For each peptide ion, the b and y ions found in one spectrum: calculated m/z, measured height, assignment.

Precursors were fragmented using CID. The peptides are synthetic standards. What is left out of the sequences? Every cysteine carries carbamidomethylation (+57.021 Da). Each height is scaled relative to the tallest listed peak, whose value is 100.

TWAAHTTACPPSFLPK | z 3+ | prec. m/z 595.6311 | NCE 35
244.166 3 y2
288.134 17 b2
393.231 66 y7++
420.704 4 b8++
430.208 4 b4
473.247 13 y8++
500.719 31 b9++
549.245 5 b10++
567.267 4 b5
678.342 1 y12++
688.403 13 y6
713.861 8 y13++
714.822 6 b13++
749.380 100 y14++
769.363 2 b7
771.364 6 b14++
785.456 72 y7
840.400 10 b8
842.419 4 y15++
945.486 5 y8
1000.431 20 b9
1016.523 1 y9

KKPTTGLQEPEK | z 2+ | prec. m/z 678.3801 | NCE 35
257.197 9 b2
373.208 11 y3
502.251 3 y4
550.285 14 y10++
556.345 3 b5
605.327 11 b11++
613.367 4 b6
614.333 39 y11++
630.309 2 y5
726.451 2 b7
743.393 1 y6
800.415 4 y7
854.509 2 b8
901.463 4 y8
983.552 10 b9
1002.510 2 y9
1099.563 100 y10
1209.647 3 b11
1227.658 2 y11

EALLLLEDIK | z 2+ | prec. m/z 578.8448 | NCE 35
201.087 6 b2
260.197 4 y2
314.171 10 b3
375.224 10 y3
422.263 1 y7++
427.255 20 b4
478.805 4 y8++
504.266 41 y4
514.324 2 y9++
540.339 21 b5
617.350 100 y5
653.423 9 b6
730.435 93 y6
782.466 4 b7
843.519 20 y7
897.493 4 b8
956.603 8 y8
1010.577 8 b9

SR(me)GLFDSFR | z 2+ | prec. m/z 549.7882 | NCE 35
175.119 8 y1
214.634 1 b4++
258.156 2 b2
288.169 1 b5++
322.187 2 y2
409.219 99 y3
428.262 2 b4
506.272 2 y8++
524.246 4 y4
575.330 4 b5
671.315 6 y5
690.357 100 b6
777.389 7 b7
784.399 3 y6
841.420 20 y7
924.457 12 b8

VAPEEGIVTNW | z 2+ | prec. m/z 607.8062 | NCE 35
205.097 6 y1
319.140 8 y2
397.208 3 b4
420.188 28 y3
519.256 89 y4
526.251 10 b5
583.272 5 b6
632.340 3 y5
689.362 9 y6
696.356 100 b7
795.425 35 b8
818.404 6 y7
896.472 7 b9
1010.515 10 b10
1044.500 2 y9

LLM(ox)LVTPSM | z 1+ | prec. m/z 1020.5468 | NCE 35
334.143 2 y3
374.211 7 b3
435.191 9 y4
487.295 9 b4
586.363 31 b5
647.343 1 y6
687.411 100 b6
784.464 3 b7
794.379 3 y7
871.496 7 b8

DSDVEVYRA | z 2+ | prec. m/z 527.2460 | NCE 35
203.066 3 b2
246.156 9 y2
318.093 16 b3
319.169 1 y5++
409.219 27 y3
417.162 33 b4
426.217 2 y7++
482.722 100 b8++
508.288 23 y4
546.204 14 b5
637.330 62 y5
645.273 19 b6
736.399 9 y6
808.336 7 b7
851.426 9 y7

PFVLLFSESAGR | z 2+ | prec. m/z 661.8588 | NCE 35
232.140 22 y2
245.128 33 b2
344.197 33 b3
390.210 22 y4
457.281 56 b4
490.264 22 y9++
519.252 67 y5
539.798 56 y10++
570.365 44 b5
606.284 89 y6
613.332 67 y11++
717.433 33 b6
753.353 89 y7
804.465 22 b7
866.437 44 y8
979.521 56 y9
1078.589 100 y10
1091.577 22 b10

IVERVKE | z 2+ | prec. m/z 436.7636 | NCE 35
148.060 11 y1
213.160 29 b2
276.155 7 y2
330.687 4 y5++
342.202 3 b3
363.237 21 b6++
375.224 4 y3
380.222 23 y6++
498.303 6 b4
531.325 12 y4
597.372 18 b5
660.367 100 y5
725.467 32 b6
759.436 19 y6

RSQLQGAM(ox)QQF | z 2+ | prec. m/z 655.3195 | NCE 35
244.140 1 b2
294.145 5 y2
372.199 6 b3
422.203 6 y3
444.721 3 b8++
485.283 22 b4
508.751 12 b9++
569.239 13 y4
572.780 100 b10++
613.342 47 b5
640.276 3 y5
670.363 5 b6
697.297 20 y6
741.400 25 b7
825.356 13 y7
888.436 27 b8
938.440 4 y8
1016.494 16 b9
1066.499 1 y9

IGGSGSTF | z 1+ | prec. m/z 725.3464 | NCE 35
228.134 4 b3
267.134 6 y2
315.166 17 b4
354.166 33 y3
372.188 31 b5
411.187 10 y4
459.220 27 b6
498.219 29 y5
555.241 52 y6
560.267 100 b7
612.262 19 y7